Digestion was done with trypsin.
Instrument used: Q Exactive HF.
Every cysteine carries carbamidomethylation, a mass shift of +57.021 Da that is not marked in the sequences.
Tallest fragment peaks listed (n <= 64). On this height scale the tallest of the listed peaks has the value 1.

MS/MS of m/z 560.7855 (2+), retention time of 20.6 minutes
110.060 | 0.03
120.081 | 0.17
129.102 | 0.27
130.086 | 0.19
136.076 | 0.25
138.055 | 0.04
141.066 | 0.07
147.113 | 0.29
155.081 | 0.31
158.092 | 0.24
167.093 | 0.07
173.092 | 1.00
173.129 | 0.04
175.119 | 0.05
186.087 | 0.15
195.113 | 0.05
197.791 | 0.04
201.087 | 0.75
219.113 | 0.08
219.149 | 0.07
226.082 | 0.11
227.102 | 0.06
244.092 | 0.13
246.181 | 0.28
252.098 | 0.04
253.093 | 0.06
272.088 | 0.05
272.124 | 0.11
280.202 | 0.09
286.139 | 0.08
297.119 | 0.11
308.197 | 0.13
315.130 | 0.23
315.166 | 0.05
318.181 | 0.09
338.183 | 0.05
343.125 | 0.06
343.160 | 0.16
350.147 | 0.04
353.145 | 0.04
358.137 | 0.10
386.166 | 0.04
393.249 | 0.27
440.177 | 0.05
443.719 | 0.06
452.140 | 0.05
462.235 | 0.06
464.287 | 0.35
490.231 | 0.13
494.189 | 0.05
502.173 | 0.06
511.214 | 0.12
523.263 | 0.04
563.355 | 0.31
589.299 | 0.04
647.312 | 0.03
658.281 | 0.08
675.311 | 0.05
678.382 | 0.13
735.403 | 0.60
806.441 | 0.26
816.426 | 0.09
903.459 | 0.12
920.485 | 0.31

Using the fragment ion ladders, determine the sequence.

The precursor ion (m/z 560.7855, charge 2+) has a neutral mass of 1119.556 Da.

y ladder, starting at 19.018 for water plus a proton, read from the C-terminus:
y1 147.113: +128.095 = K
y2 246.181: +99.068 = V
y3 393.249: +147.068 = F
y4 464.287: +71.038 = A
y5 563.355: +99.068 = V
y6 678.382: +115.027 = D
y7 735.403: +57.021 = G
y8 806.441: +71.038 = A
y9 920.485: +114.044 = N
Remainder from the last y ion to MH+: 200.08 = a gap, perhaps A + E

b fragments, read from the N-terminus, starting with one proton (1.007):
b2 201.087: +200.080 = a gap, perhaps A + E
b3 315.130: +114.043 = N
b4 386.166: +71.036 = A

Combined: [gap 200.080]NAGDVAFVK. These steps give only the mass of each gap.

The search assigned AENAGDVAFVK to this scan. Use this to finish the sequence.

200.080 Da is AE, whose residues add up to 200.080.
Its calculated mass is 1119.556 Da, and the precursor gives 1119.556.

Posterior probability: 99%
Fragment assignments: 147.11 = y1, 246.18 = y2, 393.25 = y3, 464.29 = y4, 563.36 = y5, 678.38 = y6, 735.40 = y7, 806.44 = y8, 920.49 = y9, 201.09 = b2, 315.13 = b3, 386.17 = b4, 129.10 = y1-H2O, 130.09 = y1-NH3, 903.46 = y9-NH3, 297.12 = b3-H2O, 173.09 = a2, 158.09 = int NA-CO, 186.09 = int NA, 219.11 = int AF, 226.08 = int EN-H2O, 244.09 = int EN, 272.12 = int GDV, 286.14 = int DVA, 318.18 = int VAF, 343.16 = int AGDV, 358.14 = int NAGD, 120.08 = F immonium